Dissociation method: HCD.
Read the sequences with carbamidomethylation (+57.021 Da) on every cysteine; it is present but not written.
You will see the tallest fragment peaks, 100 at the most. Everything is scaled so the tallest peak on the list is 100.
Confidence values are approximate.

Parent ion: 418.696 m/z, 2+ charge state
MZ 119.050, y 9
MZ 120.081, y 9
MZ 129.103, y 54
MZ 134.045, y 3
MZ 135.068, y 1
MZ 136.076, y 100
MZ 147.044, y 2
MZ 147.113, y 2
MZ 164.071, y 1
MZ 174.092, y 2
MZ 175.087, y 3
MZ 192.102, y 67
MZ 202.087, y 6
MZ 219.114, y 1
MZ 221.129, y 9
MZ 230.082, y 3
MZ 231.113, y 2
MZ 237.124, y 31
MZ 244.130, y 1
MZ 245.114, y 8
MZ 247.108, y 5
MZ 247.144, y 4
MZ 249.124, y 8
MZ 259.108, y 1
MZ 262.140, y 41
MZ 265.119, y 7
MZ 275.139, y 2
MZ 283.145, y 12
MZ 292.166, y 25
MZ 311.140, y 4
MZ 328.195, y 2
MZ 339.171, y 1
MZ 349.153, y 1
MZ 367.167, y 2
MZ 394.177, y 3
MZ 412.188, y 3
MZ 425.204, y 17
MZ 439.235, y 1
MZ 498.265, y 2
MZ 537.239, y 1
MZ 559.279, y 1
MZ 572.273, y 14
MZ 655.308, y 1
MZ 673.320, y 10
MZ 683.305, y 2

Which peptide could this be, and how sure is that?
YTFYKD
Chance of being right: 99%

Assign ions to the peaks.
- y1, 134.045
- y2, 262.140
- y3, 425.204
- y4, 572.273
- y5, 673.320
- b2, 265.119
- b3, 412.188
- y2-18, 244.130
- y2-17, 245.114
- y5-18, 655.308
- b2-18, 247.108
- b3-18, 394.177
- a2, 237.124
- internal-TF-28, 221.129
- internal-TF-18, 231.113
- internal-TF, 249.124
- internal-FY-28, 283.145
- internal-YK, 292.166
- internal-FY, 311.140
- internal-FYK, 439.235
- imm. F, 120.081
- imm. Y, 136.076